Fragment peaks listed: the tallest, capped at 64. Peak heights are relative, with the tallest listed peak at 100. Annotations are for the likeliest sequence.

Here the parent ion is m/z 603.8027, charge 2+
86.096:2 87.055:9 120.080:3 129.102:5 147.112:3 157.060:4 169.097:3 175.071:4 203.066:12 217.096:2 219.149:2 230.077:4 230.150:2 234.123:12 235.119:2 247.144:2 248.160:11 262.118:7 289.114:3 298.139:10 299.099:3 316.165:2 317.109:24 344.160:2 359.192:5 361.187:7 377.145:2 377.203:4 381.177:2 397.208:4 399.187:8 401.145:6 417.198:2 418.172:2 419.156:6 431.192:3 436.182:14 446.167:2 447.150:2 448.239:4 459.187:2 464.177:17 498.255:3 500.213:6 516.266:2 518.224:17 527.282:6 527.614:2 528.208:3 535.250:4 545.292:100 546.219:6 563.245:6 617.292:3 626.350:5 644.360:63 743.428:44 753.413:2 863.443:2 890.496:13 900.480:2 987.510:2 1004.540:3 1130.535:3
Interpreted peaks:
545.292: y5
644.360: y6
743.428: y7
317.109: b3
464.177: b4
436.182: a4
890.496: y8
234.123: int(NF-CO)
203.066: b2
248.160: y2
298.139: int(PAE)
87.055: N immonium
399.187: int(PAET)
262.118: int(NF)
361.187: int(NFV)
527.282: y5-H2O
546.219: b5-NH3
563.245: b5
359.192: y3-H2O
129.102: y1-H2O
626.350: y6-H2O
377.203: y3
397.208: int(VPAE)
175.071: a2
448.239: y4
535.250: a5
230.077: int(DN)
1004.540: y9
120.080: F immonium
289.114: a3
147.112: y1
299.099: b3-H2O
169.097: int(PA)
446.167: b4-H2O
377.145: int(DNF)
230.150: y2-H2O
247.144: int(FV)
447.150: b4-NH3
219.149: int(FV-CO)
987.510: y9-NH3
Call: SDNFVVPAETK
Estimated confidence: very strong
Other candidates: n/a
Modifications: none
Calculated monoisotopic mass: 1205.5928 Da
Precursor error: -1.6 ppm
Share of listed intensity explained: 85%
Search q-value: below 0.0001
Observed mass: 1205.591 Da

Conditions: Species sampled: Prevotella intermedia ATCC 25611 = DSM 20706. Experimental condition: strain: ATCC 25611. Proteins were digested with trypsin. What were the spectra measured on? Orbitrap Fusion Lumos.